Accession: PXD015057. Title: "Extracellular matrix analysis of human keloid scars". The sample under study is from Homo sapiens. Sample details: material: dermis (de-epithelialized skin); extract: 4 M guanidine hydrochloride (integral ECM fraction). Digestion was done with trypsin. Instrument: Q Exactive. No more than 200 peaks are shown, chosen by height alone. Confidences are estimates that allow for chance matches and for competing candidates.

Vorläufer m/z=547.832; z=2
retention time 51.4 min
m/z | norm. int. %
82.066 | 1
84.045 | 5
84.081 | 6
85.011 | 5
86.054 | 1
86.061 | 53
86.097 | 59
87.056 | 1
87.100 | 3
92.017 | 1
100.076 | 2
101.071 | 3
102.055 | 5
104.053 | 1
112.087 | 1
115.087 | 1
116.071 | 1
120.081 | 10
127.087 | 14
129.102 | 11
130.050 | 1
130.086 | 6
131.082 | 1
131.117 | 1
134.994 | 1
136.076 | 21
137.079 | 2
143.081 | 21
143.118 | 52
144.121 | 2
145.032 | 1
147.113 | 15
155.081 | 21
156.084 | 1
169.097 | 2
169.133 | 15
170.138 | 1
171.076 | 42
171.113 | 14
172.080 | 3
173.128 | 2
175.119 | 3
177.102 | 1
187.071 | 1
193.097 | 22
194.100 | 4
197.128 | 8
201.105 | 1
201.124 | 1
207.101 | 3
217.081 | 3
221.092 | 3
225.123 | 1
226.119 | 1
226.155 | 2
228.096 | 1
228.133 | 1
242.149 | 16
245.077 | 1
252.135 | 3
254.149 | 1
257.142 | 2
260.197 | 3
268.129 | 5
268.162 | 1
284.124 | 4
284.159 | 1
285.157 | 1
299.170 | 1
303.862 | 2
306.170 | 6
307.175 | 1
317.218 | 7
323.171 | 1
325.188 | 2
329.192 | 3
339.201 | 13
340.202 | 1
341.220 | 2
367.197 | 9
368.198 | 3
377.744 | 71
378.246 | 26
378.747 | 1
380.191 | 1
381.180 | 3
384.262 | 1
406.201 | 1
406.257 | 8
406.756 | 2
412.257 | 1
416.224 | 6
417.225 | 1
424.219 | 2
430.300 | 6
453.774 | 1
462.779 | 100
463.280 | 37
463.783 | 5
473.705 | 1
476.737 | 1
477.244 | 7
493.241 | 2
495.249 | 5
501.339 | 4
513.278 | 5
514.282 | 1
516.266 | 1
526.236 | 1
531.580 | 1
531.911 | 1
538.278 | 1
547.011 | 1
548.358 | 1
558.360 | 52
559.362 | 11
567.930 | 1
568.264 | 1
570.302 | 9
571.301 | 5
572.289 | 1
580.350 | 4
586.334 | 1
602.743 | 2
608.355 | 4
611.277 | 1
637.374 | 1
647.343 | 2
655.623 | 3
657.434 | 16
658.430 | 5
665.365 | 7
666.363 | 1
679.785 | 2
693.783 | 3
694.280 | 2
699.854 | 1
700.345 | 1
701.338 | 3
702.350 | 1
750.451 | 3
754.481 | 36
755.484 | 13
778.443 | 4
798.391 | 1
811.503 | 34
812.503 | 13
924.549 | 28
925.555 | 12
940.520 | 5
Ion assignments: 147.113: y1, 260.197: y2, 317.218: y3, 430.300: y4, 501.339: y5, 558.360: y6, 657.434: y7, 754.481: y8, 377.744: y8(2+), 811.503: y9, 406.257: y9(2+), 924.549: y10, 462.779: y10(2+), 171.113: b2, 284.159: b3, 665.365: b8, 778.443: b9, 129.102: y1-18, 130.086: y1-17, 323.171: b4-18, 143.118: a2, 750.451: a9, 127.087: int GP-28, 143.081: int P(+15.99)G-28, 155.081: int GP, 169.133: int PV-28, 171.076: int P(+15.99)G, 197.128: int PV, 228.133: int VGA, 242.149: int GAL, 254.149: int GPV, 268.129: int P(+15.99)GP, 299.170: int GALG, 325.188: int PVGA, 341.220: int VGAL, 367.197: int P(+15.99)GPV, 424.219: int P(+15.99)GPVG, 84.081: K-17 immonium, 86.097: L/I immonium, 87.100: L/I immonium M+1, 144.121: a2 M+1, 156.084: int GP M+1, 170.138: int PV-28 M+1, 172.080: int P(+15.99)G M+1, 368.198: int P(+15.99)GPV M+1, 378.246: y8(2+) M+1, 378.747: y8(2+) M+2, 406.756: y9(2+) M+1, 463.280: y10(2+) M+1, 463.783: y10(2+) M+2, 559.362: y6 M+1, 666.363: b8 M+1, 755.484: y8 M+1, 812.503: y9 M+1, 925.555: y10 M+1
Plausible peptides:
1. GLP(+15.99)GPVGALGLK, high
PTMs: oxidation on P3; Calculated mass: 1093.6495 Da; Protein's organism: Homo sapiens; Order not fixed by the main ion series: G1-L2